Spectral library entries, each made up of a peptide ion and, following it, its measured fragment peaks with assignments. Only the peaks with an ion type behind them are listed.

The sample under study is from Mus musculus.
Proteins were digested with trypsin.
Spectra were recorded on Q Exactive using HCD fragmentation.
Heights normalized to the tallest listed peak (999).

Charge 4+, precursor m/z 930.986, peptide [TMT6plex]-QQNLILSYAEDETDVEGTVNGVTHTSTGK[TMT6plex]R
102.056 37 Imm-E
110.072 78 Imm-H
136.076 768 Imm-Y
175.119 109 y1
201.087 116 int AE
201.124 65 int LS
217.082 95 int TD
223.108 163 int SY-CO
227.067 77 int ED-H2O
230.171 256 cleaved tag
245.077 131 int ED
251.103 115 int SY
316.114 141 int AED
328.114 73 int DET-H2O
346.126 76 int DET
358.229 108 b1
486.288 115 b2
558.820 131 y8++
600.330 586 b3
636.866 140 y10++
685.423 144 a4
693.887 261 y11++
713.415 999 b4
743.418 106 y12++
743.923 137 y12++ isotope
777.476 41 y5
793.945 37 y13++
813.948 147 y14-NH3++
822.456 317 y14++
822.958 389 y14++ isotope
826.500 733 b5
877.974 134 y15-H2O++
878.530 92 y6
886.977 213 y15++
887.479 273 y15++ isotope
936.510 162 y16++
937.016 211 y16++ isotope
939.583 350 b6
994.021 87 y17++
994.522 116 y17++ isotope
1008.606 320 b7-H2O
1026.616 190 b7
1116.631 135 y8
Assignment confidence: 99%